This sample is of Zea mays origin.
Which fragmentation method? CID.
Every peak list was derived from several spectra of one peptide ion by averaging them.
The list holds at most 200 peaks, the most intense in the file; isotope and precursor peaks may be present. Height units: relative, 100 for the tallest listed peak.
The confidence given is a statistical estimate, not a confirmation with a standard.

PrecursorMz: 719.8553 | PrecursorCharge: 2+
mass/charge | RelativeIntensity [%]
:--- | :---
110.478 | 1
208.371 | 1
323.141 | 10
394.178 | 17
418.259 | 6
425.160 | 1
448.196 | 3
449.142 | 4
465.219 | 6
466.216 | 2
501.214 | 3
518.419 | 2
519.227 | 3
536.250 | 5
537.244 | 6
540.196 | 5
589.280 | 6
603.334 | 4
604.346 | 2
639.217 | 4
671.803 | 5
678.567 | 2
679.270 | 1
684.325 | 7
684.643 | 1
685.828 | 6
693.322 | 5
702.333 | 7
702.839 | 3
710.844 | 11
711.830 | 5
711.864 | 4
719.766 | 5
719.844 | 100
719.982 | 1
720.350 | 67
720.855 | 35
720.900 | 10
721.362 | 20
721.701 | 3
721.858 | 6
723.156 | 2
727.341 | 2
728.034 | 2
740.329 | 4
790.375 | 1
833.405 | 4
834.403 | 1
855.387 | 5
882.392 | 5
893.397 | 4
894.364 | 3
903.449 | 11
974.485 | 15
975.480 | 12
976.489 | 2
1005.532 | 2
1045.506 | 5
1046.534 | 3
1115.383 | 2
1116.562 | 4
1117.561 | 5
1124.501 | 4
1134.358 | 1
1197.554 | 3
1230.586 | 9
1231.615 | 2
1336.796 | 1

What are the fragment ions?
418.259 = y4, 603.334 = y6 +GQ, 903.449 = y9 +AND, 974.485 = y10 +A, 1045.506 = y11 +A, 1116.562 = y12 +A, 1230.586 = y13 +N, 684.325 = y14 2+ +H, 323.141 = b3 +AHN, 394.178 = b4 +A, 465.219 = b5 +A, 536.250 = b6 +A, 893.397 = b10, 448.196 = b5-NH3, 519.227 = b6-NH3, 589.280 = b7-H2O, 710.844 = p-H2O 2+, 719.844 = p 2+, 466.216 = b5 M+1, 604.346 = y6 M+1, 720.350 = p 2+ M+1, 720.855 = p 2+ M+2, 721.362 = p 2+ M+3, 975.480 = y10 M+1, 976.489 = y10 M+2, 1117.561 = y12 M+1

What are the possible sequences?
AHNAAAANDGQTVAK (prob. 99%)